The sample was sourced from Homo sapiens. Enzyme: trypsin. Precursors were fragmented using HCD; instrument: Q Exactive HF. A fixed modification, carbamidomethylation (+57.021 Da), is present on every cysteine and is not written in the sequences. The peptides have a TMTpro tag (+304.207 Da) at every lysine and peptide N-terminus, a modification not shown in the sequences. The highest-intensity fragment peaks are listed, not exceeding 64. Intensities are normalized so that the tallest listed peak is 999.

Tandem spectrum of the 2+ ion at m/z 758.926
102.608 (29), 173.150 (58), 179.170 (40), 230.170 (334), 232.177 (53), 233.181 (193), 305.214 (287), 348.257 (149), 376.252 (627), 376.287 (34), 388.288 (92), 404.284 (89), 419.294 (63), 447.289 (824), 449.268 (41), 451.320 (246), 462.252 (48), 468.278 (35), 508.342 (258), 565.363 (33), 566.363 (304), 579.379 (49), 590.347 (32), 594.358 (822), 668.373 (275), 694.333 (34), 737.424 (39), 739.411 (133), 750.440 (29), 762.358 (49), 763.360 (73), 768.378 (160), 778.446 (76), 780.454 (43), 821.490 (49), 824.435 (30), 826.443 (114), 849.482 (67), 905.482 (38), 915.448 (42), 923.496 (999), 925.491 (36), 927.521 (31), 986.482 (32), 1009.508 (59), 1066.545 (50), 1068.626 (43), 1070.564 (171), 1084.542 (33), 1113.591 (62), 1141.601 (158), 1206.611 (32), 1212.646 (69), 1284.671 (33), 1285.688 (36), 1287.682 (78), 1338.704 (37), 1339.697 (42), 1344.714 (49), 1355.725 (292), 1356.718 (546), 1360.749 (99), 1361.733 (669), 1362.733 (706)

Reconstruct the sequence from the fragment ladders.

Neutral mass 1515.837 Da (precursor m/z 758.926, 2+).

y ladder, starting at 19.018 for water plus a proton, read from the C-terminus:
y1 451.320: +432.302 = K(+304.21)
y2 508.342: +57.022 = G
y3 668.373: +160.031 = C(+57.02)
y4 739.411: +71.038 = A
y5 826.443: +87.032 = S
y6 923.496: +97.053 = P
y7 1070.564: +147.068 = F
y8 1141.601: +71.037 = A
MH+ minus the last y ion: 375.24 = A with the terminal +304.21

We read the b series from the N-terminus, starting from a proton (1.007):
b1 376.252: +375.245 = A with the terminal +304.21
b2 447.289: +71.037 = A
b3 594.358: +147.069 = F
b5 778.446: +184.088 = a gap that fits P + S (order open)
b6 849.482: +71.036 = A
b7 1009.508: +160.026 = C(+57.02)
Final b -> MH+ less water: 489.33 = a gap that fits G + K(+304.21) (order open)

The match is AAFPSACGK (calculated mass 1515.836 Da).

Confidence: confident, 99%
Peak identities: y1 at 451.320, y2 at 508.342, y3 at 668.373, y4 at 739.411, y5 at 826.443, y6 at 923.496, y6^2 at 462.252, y7 at 1070.564, y8 at 1141.601, b1 at 376.252, b2 at 447.289, b3 at 594.358, b5 at 778.446, b6 at 849.482, b7 at 1009.508, y6-H2O at 905.482, a1 at 348.257, a2 at 419.294, a3 at 566.363, a6 at 821.490, cleaved tag at 305.214